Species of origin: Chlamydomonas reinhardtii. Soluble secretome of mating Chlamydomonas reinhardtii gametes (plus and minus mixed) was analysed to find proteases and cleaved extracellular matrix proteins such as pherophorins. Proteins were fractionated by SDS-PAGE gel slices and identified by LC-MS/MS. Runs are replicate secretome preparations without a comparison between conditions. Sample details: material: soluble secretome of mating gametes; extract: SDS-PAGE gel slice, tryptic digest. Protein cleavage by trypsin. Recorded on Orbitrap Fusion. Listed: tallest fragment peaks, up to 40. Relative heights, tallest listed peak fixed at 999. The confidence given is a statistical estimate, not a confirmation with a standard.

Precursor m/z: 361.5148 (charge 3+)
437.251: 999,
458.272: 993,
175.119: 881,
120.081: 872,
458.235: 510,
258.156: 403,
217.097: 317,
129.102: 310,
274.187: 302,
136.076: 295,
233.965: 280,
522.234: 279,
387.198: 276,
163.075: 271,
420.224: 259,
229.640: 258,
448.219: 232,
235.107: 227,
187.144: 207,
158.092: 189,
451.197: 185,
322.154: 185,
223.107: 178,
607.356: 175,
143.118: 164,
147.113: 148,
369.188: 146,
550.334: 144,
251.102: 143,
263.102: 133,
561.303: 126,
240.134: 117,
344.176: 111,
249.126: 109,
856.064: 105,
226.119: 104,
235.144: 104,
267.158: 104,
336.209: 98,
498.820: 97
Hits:
1. DKGFIAEM[+15.9949]R: 99%
Modified residues: oxidation on M8 | Calculated mass: 1081.5226 Da | Explained intensity: 44% | Bonds covered: 5 of 8 | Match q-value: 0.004 | Species: Chlamydomonas reinhardtii | Neutral mass: 1081.523 Da | Residues the ladder does not order: D1-F4
Annotation: 120.081 -> immonium F, 158.092 -> y1-NH3+, 175.119 -> y1+, 217.097 -> y3-H2O++, 226.119 -> b2-H2O+, 258.156 -> y2-CH4SO+, 322.154 -> y2+, 387.198 -> y3-CH4SO+, 420.224 -> a4+, 448.219 -> b4+, 451.197 -> y3+, 458.235 -> y4-CH4SO+, 522.234 -> y4+, 561.303 -> b5+